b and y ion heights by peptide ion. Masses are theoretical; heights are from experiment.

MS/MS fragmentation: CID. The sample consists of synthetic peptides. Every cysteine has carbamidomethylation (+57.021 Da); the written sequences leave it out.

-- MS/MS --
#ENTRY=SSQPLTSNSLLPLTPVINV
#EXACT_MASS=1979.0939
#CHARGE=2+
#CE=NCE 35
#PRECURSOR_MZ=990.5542
303.1299|1 = b3
345.2133|4 = y3
400.1827|1 = b4
444.2816|1 = y4
513.2667|7 = b5
541.3344|18 = y5
614.3144|8 = b6
642.3821|8 = y6
701.3464|4 = b7
755.4662|1 = y7
815.3893|5 = b8
852.5189|89 = y8
902.4214|4 = b9
965.6030|11 = y9
1015.5055|14 = b10
1078.6870|1 = y10
1128.5895|100 = b11
1165.7191|4 = y11
1225.6423|1 = b12
1279.7620|3 = y12
1338.7263|2 = b13
1366.7941|3 = y13
1439.7740|5 = b14
1467.8417|2 = y14
1536.8268|1 = b15
1580.9258|1 = y15
1635.8953|3 = b16
1677.9785|2 = y16
1748.9792|1 = b17

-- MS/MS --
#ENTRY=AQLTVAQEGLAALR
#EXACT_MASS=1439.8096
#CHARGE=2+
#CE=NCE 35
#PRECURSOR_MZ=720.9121
288.2030|13 = y2
313.1870|10 = b3
359.2401|27 = y3
365.2163|1 = y7^2
414.2347|6 = b4
429.2456|1 = y8^2
430.2773|31 = y4
513.3031|17 = b5
514.2984|2 = y10^2
543.3613|8 = y5
564.8222|2 = y11^2
584.3402|5 = b6
600.3828|35 = y6
621.3643|20 = y12^2
685.3936|3 = y13^2
712.3988|57 = b7
729.4254|20 = y7
841.4414|14 = b8
857.4839|32 = y8
898.4629|3 = b9
928.5211|100 = y9
1011.5469|23 = b10
1027.5895|27 = y10
1082.5841|19 = b11
1128.6372|36 = y11
1153.6212|14 = b12
1241.7212|18 = y12
1266.7052|10 = b13

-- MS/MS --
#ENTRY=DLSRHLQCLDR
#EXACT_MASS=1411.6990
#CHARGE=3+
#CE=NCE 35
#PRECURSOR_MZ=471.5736
175.1190|22 = y1
202.1186|2 = y3^2
229.1183|9 = b2
282.1339|4 = y4^2
290.1459|7 = y2
305.1588|13 = b5^2
316.1503|2 = b3
346.1632|3 = y5^2
361.7008|14 = b6^2
402.7053|37 = y6^2
403.2299|37 = y3
425.7301|37 = b7^2
505.7455|10 = b8^2
549.2853|10 = y8^2
562.2875|8 = b9^2
563.2606|64 = y4
592.8013|100 = y9^2
609.3104|43 = b5
619.8010|42 = b10^2
649.3433|1 = y10^2
691.3192|26 = y5
722.3944|15 = b6
804.4033|5 = y6
850.4530|5 = b7
941.4622|1 = y7
1010.4836|3 = b8

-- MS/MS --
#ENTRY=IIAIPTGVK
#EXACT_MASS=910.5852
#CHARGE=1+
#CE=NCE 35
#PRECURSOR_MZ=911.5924
298.2125|4 = b3
303.2027|2 = y3
404.2504|2 = y4
411.2966|2 = b4
501.3031|100 = y5
508.3493|1 = b5
609.3970|1 = b6
614.3872|10 = y6
666.4185|2 = b7
685.4243|17 = y7
765.4869|10 = b8
798.5084|1 = y8

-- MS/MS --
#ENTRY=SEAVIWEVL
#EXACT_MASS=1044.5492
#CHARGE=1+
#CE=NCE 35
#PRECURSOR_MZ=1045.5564
387.1874|2 = b4
500.2715|8 = b5
546.2922|8 = y4
659.3763|4 = y5
686.3508|13 = b6
758.4447|1 = y6
815.3934|38 = b7
829.4818|1 = y7
914.4618|100 = b8

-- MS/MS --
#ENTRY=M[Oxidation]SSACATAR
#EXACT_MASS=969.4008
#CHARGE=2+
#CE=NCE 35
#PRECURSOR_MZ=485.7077
175.1190|20 = y1
235.0747|38 = b2
246.1561|12 = y2
289.6394|7 = y5^2
322.1067|14 = b3
347.2037|52 = y3
418.2408|29 = y4
553.1745|19 = b5
578.2715|61 = y5
624.2116|22 = b6
649.3086|96 = y6
725.2593|11 = b7
736.3406|100 = y7
796.2964|22 = b8
823.3727|20 = y8